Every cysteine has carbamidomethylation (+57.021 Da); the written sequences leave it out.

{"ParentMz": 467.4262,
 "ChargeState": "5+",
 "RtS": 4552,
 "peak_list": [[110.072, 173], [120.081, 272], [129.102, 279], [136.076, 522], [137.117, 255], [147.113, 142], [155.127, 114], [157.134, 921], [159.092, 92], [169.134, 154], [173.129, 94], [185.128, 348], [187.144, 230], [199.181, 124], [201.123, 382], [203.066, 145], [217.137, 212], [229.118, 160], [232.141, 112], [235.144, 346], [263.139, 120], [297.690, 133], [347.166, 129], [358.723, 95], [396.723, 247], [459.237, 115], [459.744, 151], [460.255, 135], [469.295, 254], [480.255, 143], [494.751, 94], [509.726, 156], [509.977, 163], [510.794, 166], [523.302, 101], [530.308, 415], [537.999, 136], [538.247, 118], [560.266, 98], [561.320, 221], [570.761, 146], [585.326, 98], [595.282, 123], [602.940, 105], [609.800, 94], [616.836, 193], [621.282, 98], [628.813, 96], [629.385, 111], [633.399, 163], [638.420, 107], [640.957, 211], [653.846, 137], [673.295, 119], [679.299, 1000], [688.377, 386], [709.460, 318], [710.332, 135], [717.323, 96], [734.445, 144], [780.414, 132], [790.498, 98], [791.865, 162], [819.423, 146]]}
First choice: ALLNN[Deamidated]SHYYHMAHGKDFASR (low, 45%); ALLN[Deamidated]NSHYYHMAHGKDFASR (low, 45%); ALLNNSHYYHMAHGKDFASR with an M+1 precursor (very low, 10%)
From protein: Dihydrolipoyl dehydrogenase, mitochondrial (DLD, P09622) | Protein positions: 90-109 | Species: Homo sapiens
Annotated peaks, assuming the first: immonium H 110.072; immonium F 120.081; immonium Y 136.076; a2 157.134; b2 185.128; y8²⁺ 459.237; y4 480.255; y9²⁺ 494.751; y10²⁺ 560.266; y5 595.282; y15³⁺ 602.940; b11²⁺ 673.295; y17³⁺ 679.299; y12²⁺ 710.332; y13²⁺ 791.865

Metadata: Sample origin: Homo sapiens. Sample details: material: FFPE prostate tissue; extract: whole cell protein extract; method: super-SILAC spike-in, SAX fractionation, Q Exactive. Protease: trypsin. Ion dissociation was performed by HCD.